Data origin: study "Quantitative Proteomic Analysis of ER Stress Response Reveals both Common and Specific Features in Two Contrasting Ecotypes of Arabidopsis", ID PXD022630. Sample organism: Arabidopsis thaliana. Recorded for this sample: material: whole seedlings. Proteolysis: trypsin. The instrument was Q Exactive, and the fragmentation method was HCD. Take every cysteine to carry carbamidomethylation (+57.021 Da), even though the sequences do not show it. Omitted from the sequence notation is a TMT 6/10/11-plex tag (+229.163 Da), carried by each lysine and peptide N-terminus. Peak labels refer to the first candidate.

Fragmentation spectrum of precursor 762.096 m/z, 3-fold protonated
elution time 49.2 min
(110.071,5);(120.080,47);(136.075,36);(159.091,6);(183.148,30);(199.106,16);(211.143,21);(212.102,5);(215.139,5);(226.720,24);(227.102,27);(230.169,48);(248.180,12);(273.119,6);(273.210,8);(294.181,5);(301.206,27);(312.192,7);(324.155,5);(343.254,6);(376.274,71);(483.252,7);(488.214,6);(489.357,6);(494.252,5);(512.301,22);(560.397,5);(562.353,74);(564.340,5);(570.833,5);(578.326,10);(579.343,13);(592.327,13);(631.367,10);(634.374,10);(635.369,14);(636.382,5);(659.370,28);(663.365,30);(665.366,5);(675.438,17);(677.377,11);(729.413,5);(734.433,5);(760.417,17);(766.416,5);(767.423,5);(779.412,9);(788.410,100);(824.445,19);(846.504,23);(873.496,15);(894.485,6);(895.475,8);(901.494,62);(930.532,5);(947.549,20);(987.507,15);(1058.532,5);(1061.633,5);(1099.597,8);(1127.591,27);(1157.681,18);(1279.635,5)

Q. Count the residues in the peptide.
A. 16 amino acid residues.

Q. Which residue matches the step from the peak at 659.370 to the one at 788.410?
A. The gap comes to 129.040. The residue that fits is glutamate (E), residue mass 129.043.

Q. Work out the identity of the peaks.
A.
- b5, 788.410
- y2, 562.353
- y1, 376.274
- b6, 901.494
- cleaved tag, 230.169
- F immonium, 120.080
- internal LP-CO, 183.148
- b4, 659.370
- b1, 301.206
- b8, 1127.591
- internal PE, 227.102
- y5, 846.504
- b3, 512.301
- internal LP, 211.143
- y6, 947.549
- y8, 1157.681
- a5, 760.417
- y3, 675.438
- internal PE-CO, 199.106
- a6, 873.496
- y8^2, 579.343
- a4, 631.367
- a8, 1099.597
- a1, 273.210
- internal PLT, 312.192
- internal PLTGN, 483.252
- internal PNFE, 488.214
- W immonium, 159.091
- internal TGN, 273.119
- internal LT, 215.139
- internal PLT-H2O, 294.181
- internal PN, 212.102
- y6-NH3, 930.532
- y8-NH3^2, 570.833
- internal PEP, 324.155

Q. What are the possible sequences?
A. APNFELPEPLTGNLWK [99%]